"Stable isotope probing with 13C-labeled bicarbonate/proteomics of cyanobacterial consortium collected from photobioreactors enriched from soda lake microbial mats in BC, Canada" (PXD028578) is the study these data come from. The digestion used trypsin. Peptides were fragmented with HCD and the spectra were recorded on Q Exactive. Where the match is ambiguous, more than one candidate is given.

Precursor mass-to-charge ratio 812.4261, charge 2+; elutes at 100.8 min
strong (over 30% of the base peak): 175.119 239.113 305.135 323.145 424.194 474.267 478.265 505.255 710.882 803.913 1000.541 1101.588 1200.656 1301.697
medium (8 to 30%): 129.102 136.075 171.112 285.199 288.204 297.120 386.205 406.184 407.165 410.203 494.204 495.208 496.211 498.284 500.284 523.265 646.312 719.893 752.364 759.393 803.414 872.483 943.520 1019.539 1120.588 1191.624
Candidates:
1. GQHTVTGALLGDGELR 0.99
Mods: none; Formula: C68H114N22O24; Mass error: +0.0 ppm; Intensity explained: 77%; Cleavages seen: 12 of 15; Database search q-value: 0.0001
Identified fragments: internal LG (171.11) | y1 (175.12) | internal HT (239.11) | y2 (288.20) | b3-H2O (305.14) | b3 (323.15) | b4-H2O (406.18) | b4-NH3 (407.17) | b4 (424.19) | y4 (474.27) | b5-H2O (505.26) | b5 (523.27) | y6 (646.31) | y14-H2O++ (710.88) | y14++ (719.89) | b8 (752.36) | y7 (759.39) | precursor-H2O++ (803.41) | precursor-NH3++ (803.91) | y8 (872.48) | y9 (943.52) | y10 (1000.54) | y11 (1101.59) | y12 (1200.66) | y13 (1301.70)